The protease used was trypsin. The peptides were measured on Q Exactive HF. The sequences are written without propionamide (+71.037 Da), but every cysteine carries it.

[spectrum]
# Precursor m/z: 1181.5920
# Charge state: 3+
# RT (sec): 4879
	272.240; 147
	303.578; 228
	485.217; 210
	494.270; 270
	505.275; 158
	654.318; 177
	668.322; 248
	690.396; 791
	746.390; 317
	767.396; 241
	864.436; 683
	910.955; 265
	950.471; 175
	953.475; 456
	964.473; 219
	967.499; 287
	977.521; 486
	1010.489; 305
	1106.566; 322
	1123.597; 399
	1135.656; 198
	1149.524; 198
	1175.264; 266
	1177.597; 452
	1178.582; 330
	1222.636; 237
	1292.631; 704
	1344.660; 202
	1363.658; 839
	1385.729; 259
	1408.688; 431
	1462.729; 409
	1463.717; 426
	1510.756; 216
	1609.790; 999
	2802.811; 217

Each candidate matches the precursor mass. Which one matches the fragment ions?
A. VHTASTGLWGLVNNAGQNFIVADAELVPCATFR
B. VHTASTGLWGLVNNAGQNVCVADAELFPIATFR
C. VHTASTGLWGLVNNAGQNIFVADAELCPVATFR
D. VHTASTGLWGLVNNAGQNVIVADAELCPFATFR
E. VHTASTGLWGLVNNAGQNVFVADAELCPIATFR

C, namely VHTASTGLWGLVNNAGQNIFVADAELCPVATFR. Ion matches (b and y): 16 for A, 8 for B, 18 for C, 9 for D and 8 for E.

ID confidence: strong, 90%
Marked peaks: 494.270 [y4], 654.318 [b7], 690.396 [y6], 767.396 [b8], 864.436 [y7], 910.955 [b18 2+], 953.475 [b9], 967.499 [b19 2+], 977.521 [y8], 1010.489 [b10], 1106.566 [y9], 1123.597 [b11], 1177.597 [y10], 1222.636 [b12], 1292.631 [y11], 1363.658 [y12], 1462.729 [y13], 1609.790 [y14]